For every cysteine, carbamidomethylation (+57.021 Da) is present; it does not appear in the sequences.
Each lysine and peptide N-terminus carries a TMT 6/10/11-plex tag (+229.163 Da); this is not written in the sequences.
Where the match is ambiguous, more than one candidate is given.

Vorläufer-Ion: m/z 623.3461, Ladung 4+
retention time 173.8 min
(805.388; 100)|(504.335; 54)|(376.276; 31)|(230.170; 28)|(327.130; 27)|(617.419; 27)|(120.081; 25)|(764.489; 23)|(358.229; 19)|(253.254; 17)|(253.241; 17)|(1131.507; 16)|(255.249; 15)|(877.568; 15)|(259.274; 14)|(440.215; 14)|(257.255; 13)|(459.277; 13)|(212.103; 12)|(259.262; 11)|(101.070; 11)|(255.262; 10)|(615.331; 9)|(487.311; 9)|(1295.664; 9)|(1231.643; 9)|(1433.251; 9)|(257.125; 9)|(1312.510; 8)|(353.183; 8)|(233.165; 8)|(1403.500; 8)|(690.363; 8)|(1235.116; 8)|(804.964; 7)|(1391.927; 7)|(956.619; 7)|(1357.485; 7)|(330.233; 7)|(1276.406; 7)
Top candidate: QTSSGDPNDLIQQLFIQK
Certainty: 99%
Modified residues: only the fixed ones
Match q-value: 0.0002
Protein: ATP synthase-coupling factor 6, mitochondrial (MGAL_10B092373A, A0A8B6GBE6)
Location: 32-49
Species: Mytilus galloprovincialis
Neutral mass: 2489.355 Da
Stretches of unproven order: S3-G5, P7-D9, L10-Q13
Annotated peaks:
(805.388; 100) "b6+"|(504.335; 54) "y2+"|(376.276; 31) "y1+"|(230.170; 28) "tag ion"|(327.130; 27) "int(DPN)"|(617.419; 27) "y3+"|(120.081; 25) "Imm-F"|(764.489; 23) "y4+"|(358.229; 19) "b1+"|(253.254; 17) "unknown"|(253.241; 17) "unknown"|(1131.507; 16) "b9+"|(255.249; 15) "unknown"|(877.568; 15) "y5+"|(259.274; 14) "unknown"|(440.215; 14) "int(PNDL)"|(257.255; 13) "unknown"|(459.277; 13) "b2+"|(212.103; 12) "int(PN)"|(259.262; 11) "unknown"|(101.070; 11) "Imm-Q"|(255.262; 10) "unknown"|(615.331; 9) "b4-H2O+"|(487.311; 9) "y2-NH3+"|(1295.664; 9) "unknown"|(1231.643; 9) "unknown"|(1433.251; 9) "unknown"|(257.125; 9) "int(QQ)"|(1312.510; 8) "unknown"|(353.183; 8) "unknown"|(233.165; 8) "unknown"|(1403.500; 8) "unknown"|(690.363; 8) "b5+"|(1235.116; 8) "unknown"|(804.964; 7) "unknown"|(1391.927; 7) "unknown"|(956.619; 7) "unknown"|(1357.485; 7) "unknown"|(330.233; 7) "a1+"|(1276.406; 7) "unknown"

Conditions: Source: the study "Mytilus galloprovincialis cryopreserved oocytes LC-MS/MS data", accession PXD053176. organism=Mytilus galloprovincialis. Experimental condition: material: oocytes; multiplexed conditions: seawater control, DMSO 1.5 M, ethylene glycol 1.5 M, each cryoprotectant with flash freezing or monitored slow freezing; fraction: 6. Enzymatic digestion was performed using trypsin. The data come from LTQ Orbitrap Elite.